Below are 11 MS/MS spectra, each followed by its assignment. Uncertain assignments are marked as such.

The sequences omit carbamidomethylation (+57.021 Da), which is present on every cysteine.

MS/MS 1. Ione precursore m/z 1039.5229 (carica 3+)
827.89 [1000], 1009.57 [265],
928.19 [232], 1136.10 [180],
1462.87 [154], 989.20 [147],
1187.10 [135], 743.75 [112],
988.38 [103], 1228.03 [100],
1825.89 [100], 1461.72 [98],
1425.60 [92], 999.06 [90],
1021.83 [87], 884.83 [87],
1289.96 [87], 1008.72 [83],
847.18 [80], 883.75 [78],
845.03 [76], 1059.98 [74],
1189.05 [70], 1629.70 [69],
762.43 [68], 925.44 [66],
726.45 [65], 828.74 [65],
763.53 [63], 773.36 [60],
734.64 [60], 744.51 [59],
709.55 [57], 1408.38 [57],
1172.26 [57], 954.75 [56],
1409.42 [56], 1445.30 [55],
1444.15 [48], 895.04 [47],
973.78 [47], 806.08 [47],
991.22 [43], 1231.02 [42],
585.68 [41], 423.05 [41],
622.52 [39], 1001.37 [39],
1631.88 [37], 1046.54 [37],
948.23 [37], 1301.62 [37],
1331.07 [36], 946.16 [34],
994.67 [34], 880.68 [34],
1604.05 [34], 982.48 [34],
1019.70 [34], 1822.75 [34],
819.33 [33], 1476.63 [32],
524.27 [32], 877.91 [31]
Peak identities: -
Candidate peptides: unassigned

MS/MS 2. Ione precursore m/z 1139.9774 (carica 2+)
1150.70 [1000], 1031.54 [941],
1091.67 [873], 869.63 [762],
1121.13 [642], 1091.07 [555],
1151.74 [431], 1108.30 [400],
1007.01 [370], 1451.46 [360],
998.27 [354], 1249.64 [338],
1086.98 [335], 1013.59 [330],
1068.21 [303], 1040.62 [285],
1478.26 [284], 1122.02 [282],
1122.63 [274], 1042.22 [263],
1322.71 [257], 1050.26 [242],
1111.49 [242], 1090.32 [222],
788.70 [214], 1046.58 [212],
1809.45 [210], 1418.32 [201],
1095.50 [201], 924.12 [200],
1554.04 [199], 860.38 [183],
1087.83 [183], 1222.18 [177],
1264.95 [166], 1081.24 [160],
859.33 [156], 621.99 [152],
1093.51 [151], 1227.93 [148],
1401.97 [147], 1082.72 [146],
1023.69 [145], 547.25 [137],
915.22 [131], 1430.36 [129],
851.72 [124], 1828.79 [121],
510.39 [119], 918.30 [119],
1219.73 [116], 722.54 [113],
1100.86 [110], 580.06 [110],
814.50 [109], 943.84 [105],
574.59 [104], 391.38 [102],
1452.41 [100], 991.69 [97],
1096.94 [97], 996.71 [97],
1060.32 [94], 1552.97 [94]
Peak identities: y3 +SER at 391.38, y6 +TTE at 722.54, y7 +M(ox) at 869.63, y10 +PAI at 1150.70, y12 +TA at 1322.71, y13 +E at 1451.46, y14 +T at 1552.97, y16 +EM(ox) at 1828.79, y16(2+) at 915.22, y18(2+) +PS at 1007.01, b5 at 580.06, y18-H2O(2+) at 998.27, b8-H3PO4 at 859.33, b9-H2O at 1040.62, b10-H3PO4 at 1031.54, b10-H2O at 1111.49, precursor-H3PO4(2+) at 1091.07, y10 isotope at 1151.74, y13 isotope at 1452.41
Candidate peptides:
1. VS(ph)PSEM(ox)TETAPAIM(ox)TTESER: highly likely
2. VSPS(ph)EM(ox)TETAPAIM(ox)TTESER: less likely
The peaks do not settle the modification site.
Modified residues: phosphorylation on S2, oxidation on M6 and oxidation on M14 | Molecular formula: C88H148N23O41PS2 | Mass error: +0.9 ppm | Share of listed intensity explained: 40%

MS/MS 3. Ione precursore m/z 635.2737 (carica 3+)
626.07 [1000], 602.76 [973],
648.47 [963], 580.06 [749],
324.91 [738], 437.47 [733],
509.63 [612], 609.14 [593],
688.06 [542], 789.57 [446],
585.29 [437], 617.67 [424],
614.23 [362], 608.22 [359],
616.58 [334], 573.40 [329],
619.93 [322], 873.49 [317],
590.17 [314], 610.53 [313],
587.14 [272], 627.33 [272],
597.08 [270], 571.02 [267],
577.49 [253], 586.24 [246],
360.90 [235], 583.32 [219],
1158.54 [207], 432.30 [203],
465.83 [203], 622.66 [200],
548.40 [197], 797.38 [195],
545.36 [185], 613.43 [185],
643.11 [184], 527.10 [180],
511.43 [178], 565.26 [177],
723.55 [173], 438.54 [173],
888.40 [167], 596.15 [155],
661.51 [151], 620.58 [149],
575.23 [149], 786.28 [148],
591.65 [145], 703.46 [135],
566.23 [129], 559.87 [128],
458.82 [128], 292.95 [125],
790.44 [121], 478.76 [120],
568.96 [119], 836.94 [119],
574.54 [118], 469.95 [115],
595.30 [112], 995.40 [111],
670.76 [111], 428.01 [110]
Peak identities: -
Candidate peptides: none found

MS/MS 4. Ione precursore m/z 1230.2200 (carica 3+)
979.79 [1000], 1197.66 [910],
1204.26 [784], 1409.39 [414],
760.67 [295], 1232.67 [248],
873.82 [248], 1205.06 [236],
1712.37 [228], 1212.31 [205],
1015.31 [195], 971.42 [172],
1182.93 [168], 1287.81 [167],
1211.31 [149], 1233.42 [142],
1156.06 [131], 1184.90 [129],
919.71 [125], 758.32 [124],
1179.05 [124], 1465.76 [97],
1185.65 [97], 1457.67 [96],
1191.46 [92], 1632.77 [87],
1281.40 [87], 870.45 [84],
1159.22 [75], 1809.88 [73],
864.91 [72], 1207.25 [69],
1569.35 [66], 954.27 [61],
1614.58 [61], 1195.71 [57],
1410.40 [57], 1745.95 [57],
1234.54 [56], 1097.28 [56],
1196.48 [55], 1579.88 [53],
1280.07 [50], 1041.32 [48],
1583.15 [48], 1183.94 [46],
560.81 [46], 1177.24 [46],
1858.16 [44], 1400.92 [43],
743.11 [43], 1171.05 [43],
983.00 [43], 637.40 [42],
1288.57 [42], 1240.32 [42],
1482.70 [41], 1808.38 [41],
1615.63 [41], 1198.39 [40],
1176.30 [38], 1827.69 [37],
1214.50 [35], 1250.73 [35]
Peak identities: -
Candidate peptides: no reliable match

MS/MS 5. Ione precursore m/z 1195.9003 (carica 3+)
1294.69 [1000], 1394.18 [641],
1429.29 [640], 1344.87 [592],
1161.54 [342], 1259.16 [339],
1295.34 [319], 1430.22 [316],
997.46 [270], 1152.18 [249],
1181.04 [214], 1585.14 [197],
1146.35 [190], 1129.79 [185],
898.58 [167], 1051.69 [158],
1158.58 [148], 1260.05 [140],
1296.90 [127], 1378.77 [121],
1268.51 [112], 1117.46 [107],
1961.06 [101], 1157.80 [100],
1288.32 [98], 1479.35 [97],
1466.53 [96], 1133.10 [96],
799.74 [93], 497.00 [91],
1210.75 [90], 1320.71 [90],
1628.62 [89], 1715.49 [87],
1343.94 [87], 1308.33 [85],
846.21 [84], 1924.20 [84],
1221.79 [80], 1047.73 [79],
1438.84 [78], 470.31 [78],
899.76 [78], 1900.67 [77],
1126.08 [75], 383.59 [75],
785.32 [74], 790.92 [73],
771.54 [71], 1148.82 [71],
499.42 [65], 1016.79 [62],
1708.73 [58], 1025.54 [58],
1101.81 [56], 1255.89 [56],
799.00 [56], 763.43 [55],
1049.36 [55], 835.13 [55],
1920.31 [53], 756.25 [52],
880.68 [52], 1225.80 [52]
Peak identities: -
Candidate peptides: unknown

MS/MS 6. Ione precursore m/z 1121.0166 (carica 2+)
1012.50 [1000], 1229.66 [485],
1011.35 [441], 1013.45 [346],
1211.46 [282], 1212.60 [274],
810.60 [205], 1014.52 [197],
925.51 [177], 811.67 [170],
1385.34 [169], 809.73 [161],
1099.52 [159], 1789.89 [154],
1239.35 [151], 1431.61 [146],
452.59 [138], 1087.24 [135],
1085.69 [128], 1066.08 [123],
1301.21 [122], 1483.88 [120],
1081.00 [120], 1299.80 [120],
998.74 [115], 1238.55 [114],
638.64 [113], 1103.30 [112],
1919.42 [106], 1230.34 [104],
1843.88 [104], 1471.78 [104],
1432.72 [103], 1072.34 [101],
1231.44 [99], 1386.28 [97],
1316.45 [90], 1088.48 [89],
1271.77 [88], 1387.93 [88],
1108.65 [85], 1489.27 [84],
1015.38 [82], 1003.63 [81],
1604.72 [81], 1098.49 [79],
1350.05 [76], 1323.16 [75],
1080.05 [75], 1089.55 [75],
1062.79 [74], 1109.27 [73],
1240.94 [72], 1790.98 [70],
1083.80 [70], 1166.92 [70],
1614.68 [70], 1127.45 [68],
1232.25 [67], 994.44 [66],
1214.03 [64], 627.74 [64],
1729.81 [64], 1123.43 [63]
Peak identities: -
Candidate peptides: no confident match

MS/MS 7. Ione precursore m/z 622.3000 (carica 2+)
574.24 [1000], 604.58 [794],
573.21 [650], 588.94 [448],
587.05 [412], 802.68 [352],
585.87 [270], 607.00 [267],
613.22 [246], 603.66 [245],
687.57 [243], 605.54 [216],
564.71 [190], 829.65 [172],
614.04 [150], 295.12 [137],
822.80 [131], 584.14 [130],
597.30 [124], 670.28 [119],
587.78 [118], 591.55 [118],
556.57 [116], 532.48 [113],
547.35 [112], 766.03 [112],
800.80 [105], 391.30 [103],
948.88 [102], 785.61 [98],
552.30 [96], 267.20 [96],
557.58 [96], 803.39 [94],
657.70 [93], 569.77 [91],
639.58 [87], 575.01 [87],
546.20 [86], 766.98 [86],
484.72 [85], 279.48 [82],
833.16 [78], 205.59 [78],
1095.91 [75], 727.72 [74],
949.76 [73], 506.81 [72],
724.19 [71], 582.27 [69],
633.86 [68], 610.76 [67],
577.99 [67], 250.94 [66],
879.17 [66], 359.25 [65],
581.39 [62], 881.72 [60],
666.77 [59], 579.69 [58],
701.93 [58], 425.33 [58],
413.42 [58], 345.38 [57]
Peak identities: y4 at 556.57, y8(2+) at 484.72, y9 +Q at 1095.91, b5 at 574.24, b6 +L at 687.57, b7 +D at 802.68, b3-H2O at 345.38, b7-NH3 at 785.61, precursor-H2O(2+) at 613.22
Candidate peptides:
1. FQSNPLDFM(ox)K via the M+1 peak: about even

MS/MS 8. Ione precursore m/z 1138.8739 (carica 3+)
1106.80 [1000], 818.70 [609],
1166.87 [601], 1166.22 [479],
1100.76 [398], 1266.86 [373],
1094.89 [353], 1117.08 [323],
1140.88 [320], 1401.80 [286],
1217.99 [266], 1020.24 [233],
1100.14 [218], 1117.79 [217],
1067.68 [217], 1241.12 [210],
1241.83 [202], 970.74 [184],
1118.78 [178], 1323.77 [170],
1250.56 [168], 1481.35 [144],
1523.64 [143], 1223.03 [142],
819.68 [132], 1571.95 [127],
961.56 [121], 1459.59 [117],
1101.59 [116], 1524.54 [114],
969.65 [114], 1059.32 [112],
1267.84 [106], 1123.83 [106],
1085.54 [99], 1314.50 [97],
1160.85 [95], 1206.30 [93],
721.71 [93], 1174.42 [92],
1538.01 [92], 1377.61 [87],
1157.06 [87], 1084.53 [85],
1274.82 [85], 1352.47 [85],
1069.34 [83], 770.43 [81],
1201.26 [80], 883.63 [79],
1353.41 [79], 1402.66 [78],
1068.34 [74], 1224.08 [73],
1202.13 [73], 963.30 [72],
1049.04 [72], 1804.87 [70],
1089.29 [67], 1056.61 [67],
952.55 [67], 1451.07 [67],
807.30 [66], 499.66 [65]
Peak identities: y8 at 818.70, y19(2+) at 1069.34, y20(2+) +P at 1117.79, y21(2+) +P at 1166.22, y22(2+) +N at 1223.03, y23(2+) +S at 1266.86, b8 at 770.43, b9 +I at 883.63, b11 +SN at 1084.53, b14 +PPV at 1377.61, b18 at 1804.87, y21-H2O(2+) at 1157.06, y22-H3PO4(2+) at 1174.42, y26-H3PO4(2+) at 1352.47, b10-H2O at 952.55, b23-H3PO4(2+) at 1166.87, b30-H3PO4(2+) at 1523.64, b31-H3PO4(2+) at 1571.95, a11 at 1056.61, y18-H3PO4(2+) or b10 at 970.74, b24-H3PO4(2+) or a13 at 1250.56, y8 isotope at 819.68
Candidate peptides:
1. LAEGQN(deam)GVISNPPVVDNVRQSS(ph)SS(ph)PPPALAPR: less likely
2. LAEGQN(deam)GVISNPPVVDNVRQS(ph)SSS(ph)PPPALAPR: less likely
3. LAEGQNGVISN(deam)PPVVDNVRQS(ph)SSS(ph)PPPALAPR: less likely
4. LAEGQN(deam)GVISNPPVVDNVRQSSS(ph)S(ph)PPPALAPR: less likely
The peaks do not settle the modification site.

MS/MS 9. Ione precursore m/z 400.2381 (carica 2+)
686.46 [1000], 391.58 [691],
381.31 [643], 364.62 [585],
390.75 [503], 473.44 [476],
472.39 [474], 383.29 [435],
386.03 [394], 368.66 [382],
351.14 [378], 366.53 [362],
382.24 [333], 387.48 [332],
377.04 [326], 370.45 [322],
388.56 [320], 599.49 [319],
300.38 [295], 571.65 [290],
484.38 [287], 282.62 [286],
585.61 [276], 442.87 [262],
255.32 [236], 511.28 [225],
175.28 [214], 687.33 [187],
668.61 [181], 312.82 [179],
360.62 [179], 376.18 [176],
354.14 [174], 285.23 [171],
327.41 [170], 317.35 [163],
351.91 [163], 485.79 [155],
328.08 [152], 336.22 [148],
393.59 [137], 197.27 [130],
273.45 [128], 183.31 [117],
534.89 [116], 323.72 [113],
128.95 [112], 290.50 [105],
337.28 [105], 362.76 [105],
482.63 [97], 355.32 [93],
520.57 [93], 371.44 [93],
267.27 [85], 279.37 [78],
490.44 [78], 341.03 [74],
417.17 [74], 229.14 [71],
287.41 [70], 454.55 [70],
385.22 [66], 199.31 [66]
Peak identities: y1 +R at 175.28, y4 +IPS at 472.39, y6 +N(deam)V at 686.46, b2 +LN(deam) at 229.14, b3 +V at 328.08, y4-H2O at 454.55, a3 at 300.38, precursor-H2O(2+) at 391.58, y6 isotope at 687.33
Candidate peptides:
1. LN(deam)VIPSR: highly likely
Modified residues: deamidation on N2 | Molecular formula: C35H62N10O11 | Mass error: +2.1 ppm | Share of listed intensity explained: 21%

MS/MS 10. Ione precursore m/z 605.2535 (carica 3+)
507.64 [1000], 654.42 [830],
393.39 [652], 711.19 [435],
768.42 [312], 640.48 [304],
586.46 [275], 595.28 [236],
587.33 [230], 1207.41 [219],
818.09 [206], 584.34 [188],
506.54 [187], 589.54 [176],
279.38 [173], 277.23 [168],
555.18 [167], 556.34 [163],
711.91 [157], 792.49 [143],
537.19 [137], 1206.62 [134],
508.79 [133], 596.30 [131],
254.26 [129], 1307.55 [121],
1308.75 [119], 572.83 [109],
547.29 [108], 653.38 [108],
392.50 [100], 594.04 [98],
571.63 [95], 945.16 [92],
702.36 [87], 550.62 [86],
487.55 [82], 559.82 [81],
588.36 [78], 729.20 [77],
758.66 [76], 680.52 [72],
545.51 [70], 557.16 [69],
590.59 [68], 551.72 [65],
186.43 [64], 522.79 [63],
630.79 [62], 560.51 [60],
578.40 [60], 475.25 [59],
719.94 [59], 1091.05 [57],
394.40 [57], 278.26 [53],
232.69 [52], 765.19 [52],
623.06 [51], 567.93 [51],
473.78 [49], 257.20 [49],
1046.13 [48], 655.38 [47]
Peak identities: -
Candidate peptides: none found

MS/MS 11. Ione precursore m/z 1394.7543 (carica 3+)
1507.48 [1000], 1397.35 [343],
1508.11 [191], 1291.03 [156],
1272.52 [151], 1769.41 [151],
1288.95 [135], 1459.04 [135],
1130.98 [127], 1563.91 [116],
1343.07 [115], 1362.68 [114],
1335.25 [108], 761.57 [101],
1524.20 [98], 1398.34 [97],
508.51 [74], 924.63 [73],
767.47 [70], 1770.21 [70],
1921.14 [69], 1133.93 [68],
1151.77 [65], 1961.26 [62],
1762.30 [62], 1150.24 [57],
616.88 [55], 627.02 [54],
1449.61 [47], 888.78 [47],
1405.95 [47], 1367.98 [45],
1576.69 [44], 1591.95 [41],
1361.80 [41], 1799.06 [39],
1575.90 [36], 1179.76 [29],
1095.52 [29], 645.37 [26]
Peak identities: -
Candidate peptides: no reliable match

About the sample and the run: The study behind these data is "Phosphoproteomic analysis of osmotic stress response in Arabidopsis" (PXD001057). This sample is of Arabidopsis thaliana origin. Note that the instrument was LTQ Orbitrap. The fragment scans are low resolution (about ±0.5 m/z).